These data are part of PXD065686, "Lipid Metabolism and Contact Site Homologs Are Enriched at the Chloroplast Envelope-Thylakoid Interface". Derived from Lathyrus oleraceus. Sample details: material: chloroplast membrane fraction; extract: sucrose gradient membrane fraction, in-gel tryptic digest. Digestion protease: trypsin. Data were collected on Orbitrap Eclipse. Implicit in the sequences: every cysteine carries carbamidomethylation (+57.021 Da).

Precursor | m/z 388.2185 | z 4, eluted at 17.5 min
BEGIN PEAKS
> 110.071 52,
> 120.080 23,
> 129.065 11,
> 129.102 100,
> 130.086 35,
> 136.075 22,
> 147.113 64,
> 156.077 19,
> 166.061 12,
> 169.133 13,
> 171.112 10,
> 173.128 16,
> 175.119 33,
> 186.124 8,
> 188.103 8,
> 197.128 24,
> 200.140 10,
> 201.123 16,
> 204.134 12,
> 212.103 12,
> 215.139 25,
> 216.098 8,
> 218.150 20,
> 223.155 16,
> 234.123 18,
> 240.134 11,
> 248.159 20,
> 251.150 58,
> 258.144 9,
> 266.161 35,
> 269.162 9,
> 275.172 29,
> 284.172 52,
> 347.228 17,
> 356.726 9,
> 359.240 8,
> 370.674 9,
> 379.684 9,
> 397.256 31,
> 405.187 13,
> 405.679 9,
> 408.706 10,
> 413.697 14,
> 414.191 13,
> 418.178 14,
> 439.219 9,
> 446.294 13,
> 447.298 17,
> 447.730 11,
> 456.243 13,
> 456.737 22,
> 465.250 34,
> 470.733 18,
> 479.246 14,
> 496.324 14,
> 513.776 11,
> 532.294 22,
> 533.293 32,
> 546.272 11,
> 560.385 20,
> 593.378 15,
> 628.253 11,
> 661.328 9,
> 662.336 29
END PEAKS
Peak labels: y1 = 147.11; y2 = 284.17; y3 = 397.26; y4 = 496.32; y5 = 593.38; b2 = 258.14; b3 = 418.18; b4 = 546.27; b8++ = 479.25; y1-H2O = 129.10; y1-NH3 = 130.09; y2-H2O = 266.16; b2-H2O = 240.13; b6-NH3++ = 370.67; b7-H2O++ = 413.70; b7-NH3++ = 414.19; b8-NH3++ = 470.73; imm. H = 110.07
Top hit: KECKPNSLPVLHK
Confidence: near certain, 99%
Modifications: only the fixed ones
Explained intensity: 40%
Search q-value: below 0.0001
Neutral mass: 1548.845 Da